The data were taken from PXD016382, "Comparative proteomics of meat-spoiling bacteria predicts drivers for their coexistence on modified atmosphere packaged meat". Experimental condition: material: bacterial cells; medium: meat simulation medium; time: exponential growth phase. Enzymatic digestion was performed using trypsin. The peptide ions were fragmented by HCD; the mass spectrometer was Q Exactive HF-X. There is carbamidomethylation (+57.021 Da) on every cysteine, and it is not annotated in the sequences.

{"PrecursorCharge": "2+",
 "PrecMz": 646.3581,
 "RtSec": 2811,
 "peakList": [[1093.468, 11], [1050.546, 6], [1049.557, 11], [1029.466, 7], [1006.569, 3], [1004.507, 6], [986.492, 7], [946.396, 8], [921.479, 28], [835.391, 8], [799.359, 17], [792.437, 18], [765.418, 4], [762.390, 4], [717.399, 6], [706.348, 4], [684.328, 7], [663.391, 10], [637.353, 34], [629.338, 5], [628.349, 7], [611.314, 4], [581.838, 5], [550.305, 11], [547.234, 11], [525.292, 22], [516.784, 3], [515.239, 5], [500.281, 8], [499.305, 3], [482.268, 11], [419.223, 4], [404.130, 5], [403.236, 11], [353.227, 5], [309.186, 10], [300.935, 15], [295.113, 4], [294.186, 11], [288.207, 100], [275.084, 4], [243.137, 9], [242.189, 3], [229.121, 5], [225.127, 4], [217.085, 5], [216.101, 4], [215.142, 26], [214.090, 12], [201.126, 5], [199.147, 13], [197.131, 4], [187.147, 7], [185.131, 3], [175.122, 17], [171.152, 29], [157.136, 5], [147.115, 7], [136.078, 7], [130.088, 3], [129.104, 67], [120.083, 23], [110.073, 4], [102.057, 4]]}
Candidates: {"ELKEELFN[Deamidated]LR": "99%"}
Modifications: deamidation on N8; Molecular formula: C58H94N14O19; Monoisotopic mass: 1290.6820 Da; Mass error: +15.2 ppm; Intensity explained: 52%; Cleavages seen: 9 of 9; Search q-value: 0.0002; Source protein: Large ribosomal subunit protein uL29 (rpmC, A0A1D2L5H8); Measured neutral mass: 1290.702 Da; Residues whose order the peaks leave open: none
Fragment ions: 102.057 = a1, 120.083 = Imm-F, 175.122 = y1, 201.126 = int(N[Deamidated]L-CO), 215.142 = a2, 225.127 = b2-H2O, 229.121 = int(N[Deamidated]L), 242.189 = int(LK), 243.137 = b2, 288.207 = y2, 353.227 = b3-H2O, 403.236 = y3, 482.268 = b4-H2O, 500.281 = b4, 516.784 = y8-NH3^2, 525.292 = y8^2, 550.305 = y4, 581.838 = y9^2, 611.314 = b5-H2O, 637.353 = parent-H2O^2, 663.391 = y5, 792.437 = y6, 921.479 = y7, 986.492 = b8-H2O, 1004.507 = b8